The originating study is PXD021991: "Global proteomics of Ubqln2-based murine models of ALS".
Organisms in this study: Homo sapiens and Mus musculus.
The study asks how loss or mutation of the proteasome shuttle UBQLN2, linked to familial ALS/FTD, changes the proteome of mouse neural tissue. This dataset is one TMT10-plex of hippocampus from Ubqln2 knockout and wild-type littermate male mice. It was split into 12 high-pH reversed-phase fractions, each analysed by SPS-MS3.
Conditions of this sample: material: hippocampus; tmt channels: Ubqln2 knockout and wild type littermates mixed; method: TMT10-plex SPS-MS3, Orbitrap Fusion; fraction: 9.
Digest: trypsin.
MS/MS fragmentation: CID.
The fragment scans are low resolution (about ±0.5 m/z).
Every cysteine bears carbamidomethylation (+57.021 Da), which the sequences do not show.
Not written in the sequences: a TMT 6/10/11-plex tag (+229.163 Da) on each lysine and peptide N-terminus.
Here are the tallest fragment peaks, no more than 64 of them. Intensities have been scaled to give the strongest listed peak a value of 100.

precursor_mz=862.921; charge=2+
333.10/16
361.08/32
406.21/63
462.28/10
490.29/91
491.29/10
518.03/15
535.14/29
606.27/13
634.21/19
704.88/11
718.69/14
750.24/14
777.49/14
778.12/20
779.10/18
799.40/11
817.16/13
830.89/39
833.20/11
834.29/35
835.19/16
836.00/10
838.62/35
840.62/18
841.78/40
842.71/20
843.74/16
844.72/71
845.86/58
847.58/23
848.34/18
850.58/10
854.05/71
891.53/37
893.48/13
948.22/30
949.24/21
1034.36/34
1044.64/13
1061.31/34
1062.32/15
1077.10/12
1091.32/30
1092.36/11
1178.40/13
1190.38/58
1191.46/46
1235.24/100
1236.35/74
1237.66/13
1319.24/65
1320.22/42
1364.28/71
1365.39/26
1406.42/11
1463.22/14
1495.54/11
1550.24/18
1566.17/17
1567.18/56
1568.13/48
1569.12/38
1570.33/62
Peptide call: MEGSGSLGLEESGSR [0.99]
Calculated monoisotopic mass: 1723.8250 Da | Taxon: Mus musculus | Precursor neutral mass: 1723.827 Da
Annotated peaks:
* 406.21 = y4
* 535.14 = y5
* 834.29 = y8
* 1034.36 = y10
* 1091.32 = y11
* 1178.40 = y12
* 1235.24 = y13
* 1364.28 = y14
* 361.08 = b1
* 490.29 = b2
* 634.21 = b4
* 778.12 = b6
* 948.22 = b8
* 1061.31 = b9
* 1190.38 = b10
* 1319.24 = b11
* 1406.42 = b12
* 817.16 = y8-NH3
* 333.10 = a1
* 462.28 = a2
* 606.27 = a4
* 750.24 = a6
* 518.03 = y5-NH3 or y10 2+
* 854.05 = prec-H2O 2+
* 491.29 = b2 isotope
* 835.19 = y8 isotope
* 949.24 = b8 isotope
* 1062.32 = b9 isotope
* 1092.36 = y11 isotope
* 1191.46 = b10 isotope
* 1236.35 = y13 isotope
* 1320.22 = b11 isotope
* 1365.39 = y14 isotope